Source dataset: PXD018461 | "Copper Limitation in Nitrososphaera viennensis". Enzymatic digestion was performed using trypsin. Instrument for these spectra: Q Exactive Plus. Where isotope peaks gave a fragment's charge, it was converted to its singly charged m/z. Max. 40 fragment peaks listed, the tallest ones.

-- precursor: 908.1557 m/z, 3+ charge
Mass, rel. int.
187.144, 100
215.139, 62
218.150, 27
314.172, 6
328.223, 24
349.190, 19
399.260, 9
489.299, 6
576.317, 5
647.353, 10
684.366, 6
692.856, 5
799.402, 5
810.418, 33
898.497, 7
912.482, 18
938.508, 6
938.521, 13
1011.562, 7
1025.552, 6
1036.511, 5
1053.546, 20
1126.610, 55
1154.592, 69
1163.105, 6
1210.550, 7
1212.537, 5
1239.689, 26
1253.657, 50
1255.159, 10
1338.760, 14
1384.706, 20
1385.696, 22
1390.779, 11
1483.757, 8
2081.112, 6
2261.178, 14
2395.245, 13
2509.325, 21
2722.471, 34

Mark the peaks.
187.14 a2; 215.14 b2; 218.15 y2; 314.17 internal LAE; 328.22 b3; 349.19 y3; 399.26 b4; 576.32 y5; 647.35 y6; 692.86 y12++; 810.42 y7; 898.50 b8; 938.51 y8; 1036.51 y9-NH3; 1053.55 y9; 1126.61 b10; 1154.59 y10; 1239.69 b11; 1253.66 y11; 1338.76 b12; 1384.71 y12; 1483.76 y13; 2081.11 y18; 2261.18 b20; 2395.25 y21

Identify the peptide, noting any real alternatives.
TILAENKQLDLVMVTDKYANIMAK
Posterior probability: 0.99
Alternative assignments: n/a